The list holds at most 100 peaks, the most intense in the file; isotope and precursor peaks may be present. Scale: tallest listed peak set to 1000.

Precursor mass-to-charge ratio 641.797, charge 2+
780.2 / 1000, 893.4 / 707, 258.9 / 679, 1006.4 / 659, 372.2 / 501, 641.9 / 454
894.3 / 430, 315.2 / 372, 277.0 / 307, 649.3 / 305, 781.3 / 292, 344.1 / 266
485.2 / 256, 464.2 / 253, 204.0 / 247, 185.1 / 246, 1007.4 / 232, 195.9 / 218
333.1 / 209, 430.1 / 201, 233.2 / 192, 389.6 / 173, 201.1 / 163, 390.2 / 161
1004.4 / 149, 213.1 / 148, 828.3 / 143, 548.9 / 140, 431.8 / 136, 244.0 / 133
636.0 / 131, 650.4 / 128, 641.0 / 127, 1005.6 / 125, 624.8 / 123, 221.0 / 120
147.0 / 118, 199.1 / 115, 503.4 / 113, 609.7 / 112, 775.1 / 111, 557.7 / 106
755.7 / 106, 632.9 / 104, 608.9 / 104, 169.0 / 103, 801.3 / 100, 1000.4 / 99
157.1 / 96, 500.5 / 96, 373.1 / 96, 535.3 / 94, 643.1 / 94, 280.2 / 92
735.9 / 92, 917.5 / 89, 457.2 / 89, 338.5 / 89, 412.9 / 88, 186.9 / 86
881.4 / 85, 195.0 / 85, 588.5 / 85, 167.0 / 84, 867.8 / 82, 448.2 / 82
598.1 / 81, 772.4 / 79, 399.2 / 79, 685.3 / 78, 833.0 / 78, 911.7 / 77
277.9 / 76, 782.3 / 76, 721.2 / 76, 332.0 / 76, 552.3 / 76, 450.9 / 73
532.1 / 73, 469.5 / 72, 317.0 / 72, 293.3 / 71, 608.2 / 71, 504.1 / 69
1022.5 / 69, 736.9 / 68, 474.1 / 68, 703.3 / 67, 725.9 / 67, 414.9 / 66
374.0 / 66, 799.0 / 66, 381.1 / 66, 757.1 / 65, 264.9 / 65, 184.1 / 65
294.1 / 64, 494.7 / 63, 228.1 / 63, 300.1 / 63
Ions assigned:
147.0	y_1 +K
204.0	y_2 +G
333.1	y_3 +E
464.2	y_4 +M
535.3	y_5 +A
649.3	y_6 +N
780.2	y_7 +M
893.4	y_8 +L
1006.4	y_9 +I
277.0	b_2 +EM(ox)
390.2	b_3 +I
372.2	b_3-H2O
485.2	b_4-H2O
801.3	b_7-H2O
632.9	precursor-H2O++
373.1	b_3-H2O 13C
650.4	y_6 13C
781.3	y_7 13C
894.3	y_8 13C
1007.4	y_9 13C
Ranking: {"EM(ox)ILMNAMEGK": "99%"}
Modified residues: oxidation on M2
Molecular formula: C52H91N13O18S3
Monoisotopic mass: 1281.5767 Da
Matched intensity: 40%
Backbone bonds with an ion: 9 of 10
Protein: short-chain-enoyl-CoA hydratase (crt, D6GPX4)
Organism: Filifactor alocis
Stretches of unproven order: E1-M2

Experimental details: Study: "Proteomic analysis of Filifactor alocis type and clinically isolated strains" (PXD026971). The sample material stems from Filifactor alocis. Conditions of this sample: material: cells; medium: fastidious anaerobe agar; time: 3 days; extract: tryptic digest (PreOmics iST). Digestion protease: trypsin. The measurements used Orbitrap Fusion as the mass spectrometer and HCD for fragmentation. Fragments were measured at unit resolution, so match them within 0.5 m/z.